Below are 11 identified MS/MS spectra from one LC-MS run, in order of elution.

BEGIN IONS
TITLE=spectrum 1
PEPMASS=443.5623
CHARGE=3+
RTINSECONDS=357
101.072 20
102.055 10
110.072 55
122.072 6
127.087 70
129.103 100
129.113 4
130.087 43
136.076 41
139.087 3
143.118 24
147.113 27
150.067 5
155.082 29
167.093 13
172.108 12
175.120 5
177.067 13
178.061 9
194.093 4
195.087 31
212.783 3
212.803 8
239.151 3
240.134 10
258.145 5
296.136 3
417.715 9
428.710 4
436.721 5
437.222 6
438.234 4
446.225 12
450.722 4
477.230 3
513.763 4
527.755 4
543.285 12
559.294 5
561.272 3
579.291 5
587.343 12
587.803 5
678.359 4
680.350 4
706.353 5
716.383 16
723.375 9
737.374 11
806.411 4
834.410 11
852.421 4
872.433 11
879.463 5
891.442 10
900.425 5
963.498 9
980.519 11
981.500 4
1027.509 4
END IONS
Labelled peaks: 101.072 = imm Q; 102.055 = imm E; 110.072 = imm H; 127.087 = a2; 129.103 = y1-H2O; 129.113 = imm R; 130.087 = y1-NH3; 136.076 = imm Y; 147.113 = y1; 155.082 = b2; 167.093 = GH-CO internal; 194.093 = b3-H2O; 195.087 = GH internal; 258.145 = y2-NH3; 296.136 = GHT internal; 437.222 = b9-H2O²⁺; 438.234 = y3; 446.225 = b9²⁺; 527.755 = b10²⁺; 559.294 = y9²⁺; 579.291 = y10-NH3²⁺; 587.803 = y10²⁺; 879.463 = y7; 891.442 = b9; 963.498 = y8-NH3; 980.519 = y8
Hits:
#1 GPGHTVRGEYQK 0.99

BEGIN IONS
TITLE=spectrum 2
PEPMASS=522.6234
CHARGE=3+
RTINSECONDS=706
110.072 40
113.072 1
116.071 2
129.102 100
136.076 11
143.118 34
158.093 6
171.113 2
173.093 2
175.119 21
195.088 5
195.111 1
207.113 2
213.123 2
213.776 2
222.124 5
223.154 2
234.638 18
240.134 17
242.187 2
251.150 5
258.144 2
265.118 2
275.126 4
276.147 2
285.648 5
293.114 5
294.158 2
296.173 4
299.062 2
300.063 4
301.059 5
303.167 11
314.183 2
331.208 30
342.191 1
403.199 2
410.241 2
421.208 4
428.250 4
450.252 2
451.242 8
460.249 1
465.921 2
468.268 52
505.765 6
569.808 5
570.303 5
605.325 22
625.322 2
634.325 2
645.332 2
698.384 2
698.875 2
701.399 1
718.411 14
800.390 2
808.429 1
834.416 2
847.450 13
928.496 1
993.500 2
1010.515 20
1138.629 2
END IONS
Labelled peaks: 110.072 = imm H; 136.076 = imm Y; 143.118 = a2; 158.093 = y1-NH3; 171.113 = b2; 175.119 = y1; 195.088 = HG internal; 223.154 = LH-CO internal; 234.638 = y4²⁺; 240.134 = KE-H2O internal; 242.187 = LK internal; 251.150 = LH internal; 258.144 = KE internal; 265.118 = YE-CO internal; 275.126 = HH internal; 293.114 = YE internal; 294.158 = HGV internal; 303.167 = y5²⁺; 314.183 = y3-NH3; 331.208 = y3; 403.199 = EKY-H2O internal; 410.241 = b4-H2O; 421.208 = EKY internal; 428.250 = b4; 451.242 = y4-NH3; 465.921 = y11³⁺; 468.268 = y4; 505.765 = y8²⁺; 569.808 = y9²⁺; 605.325 = y5; 625.322 = y10-H2O²⁺; 634.325 = y10²⁺; 698.384 = y11²⁺; 701.399 = b6-H2O; 718.411 = y6; 847.450 = y7; 1010.515 = y8
Hits:
#1 GLKEKYELHHGVR 0.99

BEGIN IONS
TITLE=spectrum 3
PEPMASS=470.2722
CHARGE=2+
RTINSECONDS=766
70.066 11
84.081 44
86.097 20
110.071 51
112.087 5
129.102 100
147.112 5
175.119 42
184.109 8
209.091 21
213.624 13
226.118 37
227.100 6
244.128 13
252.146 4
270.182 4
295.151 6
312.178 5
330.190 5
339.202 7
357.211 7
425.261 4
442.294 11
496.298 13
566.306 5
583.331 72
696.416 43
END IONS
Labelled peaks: 84.081 = imm K-NH3; 86.097 = imm L/I; 110.071 = imm H; 112.087 = imm R-NH3; 175.119 = y1; 213.624 = b4-H2O²⁺; 226.118 = b2-H2O; 227.100 = b2-NH3; 244.128 = b2; 295.151 = y2-NH3; 312.178 = y2; 339.202 = b3-H2O; 357.211 = b3; 425.261 = y3; 496.298 = y4; 566.306 = y5-NH3; 583.331 = y5; 696.416 = y6
Hits:
#1 DKLSALHR 0.99

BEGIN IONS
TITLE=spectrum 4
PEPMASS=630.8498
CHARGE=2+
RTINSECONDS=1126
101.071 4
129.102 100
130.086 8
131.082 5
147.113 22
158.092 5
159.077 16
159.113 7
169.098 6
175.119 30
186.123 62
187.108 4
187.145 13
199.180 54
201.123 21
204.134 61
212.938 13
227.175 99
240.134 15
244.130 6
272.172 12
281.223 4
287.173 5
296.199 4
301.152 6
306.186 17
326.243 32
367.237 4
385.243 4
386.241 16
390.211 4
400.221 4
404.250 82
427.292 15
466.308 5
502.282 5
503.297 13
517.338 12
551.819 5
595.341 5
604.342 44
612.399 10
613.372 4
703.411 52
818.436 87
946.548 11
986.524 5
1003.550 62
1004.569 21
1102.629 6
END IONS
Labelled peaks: 101.071 = imm Q; 131.082 = a2; 158.092 = y1-NH3; 159.077 = b2; 175.119 = y1; 240.134 = b3-H2O; 244.130 = SVG internal; 301.152 = GKD internal; 390.211 = y3; 400.221 = VGKD internal; 502.282 = y9²⁺; 503.297 = y4; 551.819 = y10²⁺; 595.341 = y11²⁺; 604.342 = y5; 703.411 = y6; 818.436 = y7; 946.548 = y8; 986.524 = y9-NH3; 1003.550 = y9; 1102.629 = y10
Hits:
#1 ASVGKDVTLQSR 0.99

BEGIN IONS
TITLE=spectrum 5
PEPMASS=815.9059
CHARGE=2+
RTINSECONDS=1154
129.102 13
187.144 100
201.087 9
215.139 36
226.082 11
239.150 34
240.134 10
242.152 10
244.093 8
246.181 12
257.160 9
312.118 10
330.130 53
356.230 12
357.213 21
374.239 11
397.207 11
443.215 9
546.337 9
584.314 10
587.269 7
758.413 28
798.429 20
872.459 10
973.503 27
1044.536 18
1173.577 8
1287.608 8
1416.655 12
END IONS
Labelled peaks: 187.144 = a2; 201.087 = EA internal; 215.139 = b2; 226.082 = EN-H2O internal; 244.093 = EN internal; 587.269 = b5; 973.503 = y9; 1044.536 = y10; 1173.577 = y11; 1287.608 = y12; 1416.655 = y13
Hits:
#1 TIENEASNPDRTKVG 0.90

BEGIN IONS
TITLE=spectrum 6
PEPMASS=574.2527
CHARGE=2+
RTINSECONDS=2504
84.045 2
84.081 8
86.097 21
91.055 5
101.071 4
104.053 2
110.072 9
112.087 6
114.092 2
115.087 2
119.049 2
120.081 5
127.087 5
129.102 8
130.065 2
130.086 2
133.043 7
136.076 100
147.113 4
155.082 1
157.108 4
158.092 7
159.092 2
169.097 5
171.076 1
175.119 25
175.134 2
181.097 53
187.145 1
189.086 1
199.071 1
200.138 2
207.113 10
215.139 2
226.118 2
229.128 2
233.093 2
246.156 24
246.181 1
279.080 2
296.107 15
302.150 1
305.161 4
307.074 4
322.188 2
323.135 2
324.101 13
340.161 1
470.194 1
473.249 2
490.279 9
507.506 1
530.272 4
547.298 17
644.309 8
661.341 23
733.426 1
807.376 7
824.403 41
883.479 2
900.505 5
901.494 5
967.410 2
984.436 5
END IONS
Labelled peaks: 112.087 = imm R-NH3; 120.081 = imm F; 127.087 = GP-CO internal; 133.043 = imm C(cam); 136.076 = imm Y; 155.082 = GP internal; 157.108 = y1-H2O; 158.092 = y1-NH3; 169.097 = PA internal; 175.119 = y1; 226.118 = GPA internal; 296.107 = a2; 305.161 = y2-NH3; 322.188 = y2; 324.101 = b2; 340.161 = NGPA internal; 473.249 = y4-NH3; 490.279 = y4; 530.272 = y5-NH3; 547.298 = y5; 644.309 = y6-NH3; 661.341 = y6; 807.376 = y7-NH3; 824.403 = y7; 967.410 = y8-NH3; 984.436 = y8
Hits:
#1 YC(+57.02)YNGPAFR 0.99

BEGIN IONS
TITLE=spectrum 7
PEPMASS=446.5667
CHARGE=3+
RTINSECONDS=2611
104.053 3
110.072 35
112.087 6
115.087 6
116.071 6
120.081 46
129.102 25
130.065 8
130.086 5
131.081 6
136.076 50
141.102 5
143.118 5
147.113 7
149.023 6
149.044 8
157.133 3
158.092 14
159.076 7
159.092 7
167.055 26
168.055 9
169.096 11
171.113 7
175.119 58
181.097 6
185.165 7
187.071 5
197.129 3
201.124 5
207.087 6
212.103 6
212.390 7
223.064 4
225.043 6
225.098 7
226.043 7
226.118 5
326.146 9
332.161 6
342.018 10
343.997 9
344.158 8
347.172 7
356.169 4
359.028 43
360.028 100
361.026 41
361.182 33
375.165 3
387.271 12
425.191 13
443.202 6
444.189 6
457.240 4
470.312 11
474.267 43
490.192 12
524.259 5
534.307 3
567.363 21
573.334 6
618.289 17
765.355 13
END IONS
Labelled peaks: 112.087 = imm R-NH3; 120.081 = imm F; 136.076 = imm Y; 158.092 = y1-NH3; 175.119 = y1; 181.097 = y3²⁺; 212.103 = PGG internal; 344.158 = y3-NH3; 361.182 = y3; 375.165 = PGGY internal; 457.240 = y4-NH3; 474.267 = y4; 490.192 = PGGYD internal; 573.334 = y5; 618.289 = b6; 765.355 = b7
Hits:
#1 KPGGYDFVIGER 0.90

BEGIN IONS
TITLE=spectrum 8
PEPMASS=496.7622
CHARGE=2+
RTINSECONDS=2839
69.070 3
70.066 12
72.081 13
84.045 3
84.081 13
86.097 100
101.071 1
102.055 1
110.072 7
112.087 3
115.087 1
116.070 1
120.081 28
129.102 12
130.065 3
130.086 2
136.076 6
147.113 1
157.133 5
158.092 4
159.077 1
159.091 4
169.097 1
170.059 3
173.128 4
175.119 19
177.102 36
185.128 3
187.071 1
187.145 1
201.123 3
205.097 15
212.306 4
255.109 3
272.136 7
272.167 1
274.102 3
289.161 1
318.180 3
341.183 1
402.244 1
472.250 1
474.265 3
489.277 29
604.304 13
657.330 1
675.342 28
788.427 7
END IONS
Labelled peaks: 86.097 = imm L/I; 112.087 = imm R-NH3; 120.081 = imm F; 157.133 = IA-CO internal; 158.092 = y1-NH3; 159.077 = AD-CO internal; 173.128 = SL-CO internal; 175.119 = y1; 177.102 = a2; 185.128 = IA internal; 187.071 = AD internal; 201.123 = SL internal; 205.097 = b2; 272.136 = y2-NH3; 274.102 = ADS internal; 289.161 = y2; 318.180 = b3; 402.244 = y3; 472.250 = y4-NH3; 489.277 = y4; 604.304 = y5; 657.330 = y6-H2O; 675.342 = y6; 788.427 = y7
Hits:
#1 GFIADSLNR 0.99

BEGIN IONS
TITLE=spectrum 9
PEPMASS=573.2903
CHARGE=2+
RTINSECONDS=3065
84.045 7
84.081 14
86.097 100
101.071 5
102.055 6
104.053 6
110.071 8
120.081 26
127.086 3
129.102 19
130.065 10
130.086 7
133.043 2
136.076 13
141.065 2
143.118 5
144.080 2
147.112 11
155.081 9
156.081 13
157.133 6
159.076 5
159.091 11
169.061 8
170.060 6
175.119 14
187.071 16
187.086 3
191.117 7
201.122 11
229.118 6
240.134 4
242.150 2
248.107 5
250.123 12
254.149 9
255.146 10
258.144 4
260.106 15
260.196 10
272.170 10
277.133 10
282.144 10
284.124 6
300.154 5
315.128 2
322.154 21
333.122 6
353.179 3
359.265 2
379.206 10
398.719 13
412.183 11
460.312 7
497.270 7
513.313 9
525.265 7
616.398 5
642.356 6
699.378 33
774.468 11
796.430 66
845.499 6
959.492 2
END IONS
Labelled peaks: 84.045 = imm E-H2O; 86.097 = imm L/I; 101.071 = imm Q; 102.055 = imm E; 127.086 = PG-CO internal; 136.076 = imm Y; 155.081 = PG internal; 159.076 = GE-CO internal; 159.091 = imm W; 169.061 = GE-H2O internal; 175.119 = y1; 187.071 = GE internal; 242.150 = QL internal; 255.146 = y2-NH3; 272.170 = y2; 284.124 = PGE internal; 315.128 = GEQ internal; 322.154 = a2; 398.719 = y7²⁺; 412.183 = PGEQ internal; 513.313 = y4; 525.265 = PGEQL internal; 642.356 = y5; 699.378 = y6; 796.430 = y7; 959.492 = y8
Hits:
#1 WYPGEQLPR 0.99

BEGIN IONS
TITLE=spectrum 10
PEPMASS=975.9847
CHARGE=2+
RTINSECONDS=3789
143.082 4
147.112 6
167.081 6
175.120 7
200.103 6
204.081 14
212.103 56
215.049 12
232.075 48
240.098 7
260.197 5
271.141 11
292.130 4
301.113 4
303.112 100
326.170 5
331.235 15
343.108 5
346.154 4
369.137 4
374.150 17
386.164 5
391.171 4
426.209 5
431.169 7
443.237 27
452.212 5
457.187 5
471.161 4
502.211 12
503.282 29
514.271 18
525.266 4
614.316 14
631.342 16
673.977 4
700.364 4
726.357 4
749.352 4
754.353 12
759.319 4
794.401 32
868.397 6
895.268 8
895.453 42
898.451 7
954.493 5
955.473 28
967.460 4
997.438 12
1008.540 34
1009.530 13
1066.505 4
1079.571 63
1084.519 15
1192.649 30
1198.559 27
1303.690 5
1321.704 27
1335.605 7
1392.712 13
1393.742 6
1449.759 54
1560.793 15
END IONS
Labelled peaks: 143.082 = AA internal; 147.112 = y1; 200.103 = AQ internal; 204.081 = a2; 232.075 = b2; 260.197 = y2; 271.141 = AAQ internal; 292.130 = YQ internal; 301.113 = QGD internal; 303.112 = b3; 331.235 = y3; 346.154 = a4; 374.150 = b4; 431.169 = C(+57.02)AAQ internal; 502.211 = b5; 503.282 = y5; 614.316 = y6-NH3; 631.342 = y6; 759.319 = b8; 794.401 = y7; 895.453 = y8; 967.460 = parent-NH3²⁺; 1008.540 = y9; 1079.571 = y10; 1192.649 = y11; 1303.690 = y12-H2O; 1321.704 = y12; 1449.759 = y14; 1560.793 = y15-NH3
Hits:
#1 AC(+57.02)AAQGAEIALTYQGDALK 0.99

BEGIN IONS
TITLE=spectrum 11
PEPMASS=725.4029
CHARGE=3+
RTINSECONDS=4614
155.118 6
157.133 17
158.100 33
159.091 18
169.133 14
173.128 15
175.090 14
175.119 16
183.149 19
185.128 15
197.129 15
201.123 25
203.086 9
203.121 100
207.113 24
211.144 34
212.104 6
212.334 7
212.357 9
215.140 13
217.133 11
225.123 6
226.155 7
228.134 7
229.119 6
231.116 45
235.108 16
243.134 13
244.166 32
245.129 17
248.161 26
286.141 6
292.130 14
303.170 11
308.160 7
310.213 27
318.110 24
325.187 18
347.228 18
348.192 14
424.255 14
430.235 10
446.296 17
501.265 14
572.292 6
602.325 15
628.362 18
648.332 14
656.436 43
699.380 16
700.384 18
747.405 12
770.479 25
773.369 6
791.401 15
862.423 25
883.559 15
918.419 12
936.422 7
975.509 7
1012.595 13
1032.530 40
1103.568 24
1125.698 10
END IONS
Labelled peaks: 203.121 = a2; 215.140 = y4-NH3²⁺; 231.116 = b2; 248.161 = y2; 310.213 = PLV internal; 325.187 = INP internal; 347.228 = y3; 424.255 = NPLV internal; 446.296 = y4; 656.436 = y6; 770.479 = y7; 883.559 = y8; 918.419 = b8-H2O; 936.422 = b8; 1012.595 = y9; 1125.698 = y10
Hits:
#1 MVVEKDM(+15.99)SLLEINPLVVTK 0.90
Likely also present: LAYAGLDVFAGEPK, 2+, precursor 725.88. Ions: 185.128 = b2; 244.166 = y2; 348.192 = b3; 501.265 = y5; 648.332 = y6; 747.405 = y7; 975.509 = y9; 1032.530 = y10; 1103.568 = y11

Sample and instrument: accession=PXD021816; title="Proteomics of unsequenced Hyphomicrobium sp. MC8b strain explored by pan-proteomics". The sample material stems from Hyphomicrobium sp. MC8b. Differential label-free shotgun proteomics of the unsequenced dichloromethane-degrading bacterium Hyphomicrobium sp. MC8b grown with dichloromethane or methanol as sole carbon source (five biological replicates each in the study), searched against a pan-proteome database of 13 Hyphomicrobium genomes. The aim was to identify proteins needed for dichloromethane degradation, notably the DcmA dehalogenase. Recorded for this sample: strain: MC8b; material: cells; medium: mineral minimal medium; time: exponential phase; genome: PRJEB40967. The digesting enzyme was trypsin. The measurements were made on Q Exactive HF.